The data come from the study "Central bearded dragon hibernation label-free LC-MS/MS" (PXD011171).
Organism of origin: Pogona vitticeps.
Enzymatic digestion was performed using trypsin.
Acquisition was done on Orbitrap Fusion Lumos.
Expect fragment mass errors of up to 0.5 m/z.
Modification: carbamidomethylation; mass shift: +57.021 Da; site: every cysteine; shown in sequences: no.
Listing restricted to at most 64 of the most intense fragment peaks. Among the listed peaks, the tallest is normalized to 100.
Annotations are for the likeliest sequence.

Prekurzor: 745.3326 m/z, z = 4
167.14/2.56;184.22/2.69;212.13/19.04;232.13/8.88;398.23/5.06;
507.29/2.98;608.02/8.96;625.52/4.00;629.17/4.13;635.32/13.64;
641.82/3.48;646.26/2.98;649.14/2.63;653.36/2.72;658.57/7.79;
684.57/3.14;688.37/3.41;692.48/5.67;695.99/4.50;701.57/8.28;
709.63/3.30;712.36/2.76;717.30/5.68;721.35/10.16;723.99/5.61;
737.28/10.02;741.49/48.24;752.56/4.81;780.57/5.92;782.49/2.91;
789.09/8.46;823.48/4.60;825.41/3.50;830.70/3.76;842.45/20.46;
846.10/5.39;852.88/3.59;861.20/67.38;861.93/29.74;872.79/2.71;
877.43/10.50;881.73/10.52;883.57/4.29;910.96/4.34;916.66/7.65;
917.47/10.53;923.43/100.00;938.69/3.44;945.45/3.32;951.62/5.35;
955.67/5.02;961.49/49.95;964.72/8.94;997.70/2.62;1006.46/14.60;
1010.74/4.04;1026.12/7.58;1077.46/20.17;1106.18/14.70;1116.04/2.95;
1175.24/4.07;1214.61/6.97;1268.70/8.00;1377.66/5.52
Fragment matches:
232.13: y2 +GR
507.29: y4 +CN[Deamidated]
635.32: y5 +Q
877.43: y7 +EI
1006.46: y8 +E
1077.46: y9 +A
1214.61: y10 +H
608.02: y10 2+
1377.66: y11 +Y
789.09: y13 2+ +TV
881.73: y15 2+ +GK
997.70: y17 2+ +AC
1026.12: y18 2+ +G
1106.18: y19 2+ +C
842.45: y23 3+
861.20: y24 3+ +G
923.43: y25 3+ +W
212.13: b2 +PN
398.23: b3 +W
951.62: b18 2+
1116.04: b21 2+ +AEE
692.48: b14-H2O 2+
184.22: a2
701.57: b14 2+ or b20 3+
917.47: y25-H2O 3+ or y25-NH3 3+
961.49: y26 3+ or y16 2+
Leading candidate: PNWGGGAKCGACGKTVYHAEEIQCN[Deamidated]GR, 0.98
Modified residues: deamidation on N25
Formula: C123H188N40O41S3
Calculated mass: 2977.3018 Da
Error: -0.2 ppm
Explained intensity: 64%
Backbone bonds with an ion: 17 of 26
Protein match: Cysteine and glycine-rich protein 3 (CSRP3, A0A6J0SQ70)
Location: 2-28
Order not shown by the fragments: P1-N2, G5-K8, A11-C12, G13-K14, T15-V16, C24-N25, G26-R27